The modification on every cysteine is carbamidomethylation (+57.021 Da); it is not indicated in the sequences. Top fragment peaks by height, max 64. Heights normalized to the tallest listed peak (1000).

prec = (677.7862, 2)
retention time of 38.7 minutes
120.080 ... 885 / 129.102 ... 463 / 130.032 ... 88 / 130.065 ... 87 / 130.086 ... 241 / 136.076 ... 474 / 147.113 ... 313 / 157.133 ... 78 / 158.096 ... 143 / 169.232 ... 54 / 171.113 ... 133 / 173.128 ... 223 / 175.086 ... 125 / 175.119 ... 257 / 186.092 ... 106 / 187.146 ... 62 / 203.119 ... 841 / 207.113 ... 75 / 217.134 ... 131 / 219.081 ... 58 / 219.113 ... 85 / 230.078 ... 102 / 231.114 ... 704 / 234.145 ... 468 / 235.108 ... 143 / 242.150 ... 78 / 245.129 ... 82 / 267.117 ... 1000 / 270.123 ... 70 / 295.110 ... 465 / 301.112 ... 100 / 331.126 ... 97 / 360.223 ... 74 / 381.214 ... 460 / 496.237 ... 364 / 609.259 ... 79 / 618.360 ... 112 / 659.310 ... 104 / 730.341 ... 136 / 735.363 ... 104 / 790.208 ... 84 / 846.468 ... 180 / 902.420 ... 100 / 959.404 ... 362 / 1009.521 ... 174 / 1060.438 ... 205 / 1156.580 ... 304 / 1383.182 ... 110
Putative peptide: M[+15.9949]FTGGDAYDFSK
Certainty: 99%
Alternative assignments: nothing close
Modifications: oxidation on M1 | Chemical formula: C60H83N13O21S | Calculated monoisotopic mass: 1353.5547 Da | Mass error: +2.3 ppm | Share of listed intensity explained: 62% | Backbone bonds with an ion: 8 of 11 | Protein match: 5'-nucleotidase (TPE_0395, S6A2R0) | Protein positions: 522-533 | Measured neutral mass: 1353.558 Da
Identified fragments: a2 267.117 | Imm-F 120.080 | b2-CH4SO 231.114 | Imm-Y 136.076 | y2 234.145 | b2 295.110 | y1-H2O 129.102 | y3 381.214 | y4 496.237 | y9 959.404 | y1 147.113 | y1-NH3 130.086 | AY internal 235.108 | y6 730.341 | y5 659.310 | GGD internal 230.078 | GGDA internal 301.112 | TGGD internal 331.126 | AY-CO internal 207.113

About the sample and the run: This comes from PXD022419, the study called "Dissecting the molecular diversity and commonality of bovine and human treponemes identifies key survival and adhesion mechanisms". Sample conditions: organism: Treponema pedis; material: cell pellet. Protease used: trypsin. Mass spectrometer: Q Exactive.